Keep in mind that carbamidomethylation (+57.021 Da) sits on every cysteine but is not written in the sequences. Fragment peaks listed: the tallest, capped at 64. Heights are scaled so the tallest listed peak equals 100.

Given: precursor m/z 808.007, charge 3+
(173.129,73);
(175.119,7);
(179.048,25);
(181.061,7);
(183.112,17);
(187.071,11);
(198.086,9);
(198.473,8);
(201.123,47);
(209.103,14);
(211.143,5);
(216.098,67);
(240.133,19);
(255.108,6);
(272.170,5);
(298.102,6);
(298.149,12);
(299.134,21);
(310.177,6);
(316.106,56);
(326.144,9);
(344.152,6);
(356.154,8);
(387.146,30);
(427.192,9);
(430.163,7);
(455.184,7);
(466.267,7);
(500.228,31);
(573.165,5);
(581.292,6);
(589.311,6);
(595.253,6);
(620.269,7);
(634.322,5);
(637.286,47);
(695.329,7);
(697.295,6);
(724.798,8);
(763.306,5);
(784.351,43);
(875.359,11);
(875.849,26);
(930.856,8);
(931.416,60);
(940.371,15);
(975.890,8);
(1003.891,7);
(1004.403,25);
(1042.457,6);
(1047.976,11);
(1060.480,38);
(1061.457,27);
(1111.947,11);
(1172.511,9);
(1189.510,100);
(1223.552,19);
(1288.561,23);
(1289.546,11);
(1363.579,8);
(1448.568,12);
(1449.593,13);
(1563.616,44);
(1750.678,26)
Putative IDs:
1. VTGGTGAEGEDCVEEFFHLAHC (prob. 99%)
PTMs: only the fixed ones
Share of listed intensity explained: 66%
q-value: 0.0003
Source protein: Cytochrome b-c1 complex subunit 6, mitochondrial (SMACR_07917, A0A8S8ZT01)
Protein positions: 104-125
Observed mass: 2420.999 Da
Cleavage: one end was not made by the enzyme
Order not fixed by the main ion series: V1-T2, G3-T5, G6-E8, G9-E10
Matched peaks: 173.129 is a2, 179.048 is y1, 183.112 is b2-H2O, 187.071 is int EG, 198.086 is int TGG-H2O, 201.123 is b2, 209.103 is int AH, 216.098 is int TGG, 240.133 is b3-H2O, 316.106 is y2, 387.146 is y3, 500.228 is y4, 595.253 is y9 2+, 637.286 is y5, 724.798 is y11 2+, 784.351 is y6, 875.359 is y14 2+, 930.856 is y15-H2O 2+, 931.416 is y7, 1003.891 is y17 2+, 1042.457 is y8-H2O, 1060.480 is y8, 1189.510 is y9, 1288.561 is y10, 1563.616 is y12

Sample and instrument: Origin (species): Sordaria macrospora. Recorded for this sample: strain: R19027 (wild type); genotype: wild type; genome: PRJNA391581; material: mycelium; time: 7 days; medium: BMM liquid medium; method: trypsin digestion, pH 8. The proteins underwent trypsin digestion.